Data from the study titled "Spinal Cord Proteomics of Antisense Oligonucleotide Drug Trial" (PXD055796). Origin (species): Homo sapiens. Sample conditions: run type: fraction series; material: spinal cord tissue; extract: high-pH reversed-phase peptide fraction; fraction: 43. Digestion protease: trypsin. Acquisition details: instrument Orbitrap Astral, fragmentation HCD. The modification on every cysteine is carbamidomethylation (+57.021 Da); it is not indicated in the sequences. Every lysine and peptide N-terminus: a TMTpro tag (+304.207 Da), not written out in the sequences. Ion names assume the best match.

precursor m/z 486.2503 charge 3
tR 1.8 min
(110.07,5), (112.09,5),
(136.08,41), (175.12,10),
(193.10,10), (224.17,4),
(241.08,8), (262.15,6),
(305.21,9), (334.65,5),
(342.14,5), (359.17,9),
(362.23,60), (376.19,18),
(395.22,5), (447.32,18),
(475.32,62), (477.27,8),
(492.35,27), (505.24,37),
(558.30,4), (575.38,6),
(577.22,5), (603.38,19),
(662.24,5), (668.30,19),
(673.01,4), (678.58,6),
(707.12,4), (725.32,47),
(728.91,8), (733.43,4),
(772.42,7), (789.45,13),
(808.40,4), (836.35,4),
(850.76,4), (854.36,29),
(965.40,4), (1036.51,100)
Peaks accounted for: 175.12: y1; 262.15: y2; 376.19: y3; 505.24: y4; 668.30: y5; 334.65: y5++; 725.32: y6; 854.36: y7; 362.23: b1; 475.32: b2; 603.38: b3; 789.45: b5; 359.17: y3-NH3; 836.35: y7-H2O; 965.40: y8-NH3; 772.42: b5-NH3; 447.32: a2; 575.38: a3; 112.09: imm R-NH3; 136.08: imm Y; 305.21: intact tag
Sequence: GLQEGYENSR (very strong)
Calculated monoisotopic mass: 1455.7279 Da
Intensity explained: 66%
Cleavages seen: 9 of 9
Source protein: (E3-independent) E2 ubiquitin-conjugating enzyme (UBE2O, Q9C0C9)
Taxon: Homo sapiens
Measured neutral mass: 1455.729 Da
Order not shown by the fragments: none